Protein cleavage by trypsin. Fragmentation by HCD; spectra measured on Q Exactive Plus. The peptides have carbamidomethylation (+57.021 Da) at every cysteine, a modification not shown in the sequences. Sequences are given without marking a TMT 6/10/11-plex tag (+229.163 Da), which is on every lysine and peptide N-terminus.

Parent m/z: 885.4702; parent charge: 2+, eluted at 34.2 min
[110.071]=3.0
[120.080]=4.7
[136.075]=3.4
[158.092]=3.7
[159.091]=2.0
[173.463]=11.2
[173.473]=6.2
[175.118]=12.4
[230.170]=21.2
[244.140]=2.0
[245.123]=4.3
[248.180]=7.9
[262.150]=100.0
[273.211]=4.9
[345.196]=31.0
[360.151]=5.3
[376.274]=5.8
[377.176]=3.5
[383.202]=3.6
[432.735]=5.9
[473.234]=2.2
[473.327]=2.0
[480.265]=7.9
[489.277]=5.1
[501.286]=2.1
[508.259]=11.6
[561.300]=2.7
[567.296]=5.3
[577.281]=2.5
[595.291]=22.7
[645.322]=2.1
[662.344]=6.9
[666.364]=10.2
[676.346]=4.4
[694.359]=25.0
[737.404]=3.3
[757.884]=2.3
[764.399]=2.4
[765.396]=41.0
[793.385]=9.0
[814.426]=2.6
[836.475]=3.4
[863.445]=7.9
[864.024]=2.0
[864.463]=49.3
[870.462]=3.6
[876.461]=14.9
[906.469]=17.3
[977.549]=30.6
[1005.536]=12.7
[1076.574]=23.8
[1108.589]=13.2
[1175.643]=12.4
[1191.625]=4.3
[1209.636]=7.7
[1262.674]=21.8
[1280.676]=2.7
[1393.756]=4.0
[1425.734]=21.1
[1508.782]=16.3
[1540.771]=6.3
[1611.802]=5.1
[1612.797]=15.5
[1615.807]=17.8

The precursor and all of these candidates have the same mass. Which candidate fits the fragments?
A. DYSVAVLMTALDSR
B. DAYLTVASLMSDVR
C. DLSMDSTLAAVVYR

A. Matched b and y ions by option: 24 for A, 4 for B and 4 for C.

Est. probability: 99%
Peak labels:
262.150	y2
864.463	b6
765.396	b5
345.196	b1
977.549	b7
694.359	b4
1076.574	y10
595.291	b3
1262.674	y12
230.170	cleaved tag
1425.734	y13
906.469	y8
1508.782	b12
876.461	prec-H2O 2+
1108.589	b8
1005.536	y9
175.118	y1
1175.643	y11
508.259	b2
666.364	a4
793.385	y7
480.265	a2
1209.636	b9
662.344	y6
567.296	a3
360.151	y3-NH3
676.346	b4-H2O
245.123	y2-NH3
1191.625	b9-H2O
1393.756	b11
158.092	y1-NH3
377.176	y3
136.075	imm Y
737.404	a5
561.300	y5
1280.676	b10
577.281	b3-H2O
473.234	y4-NH3
645.322	y6-NH3
244.140	y2-H2O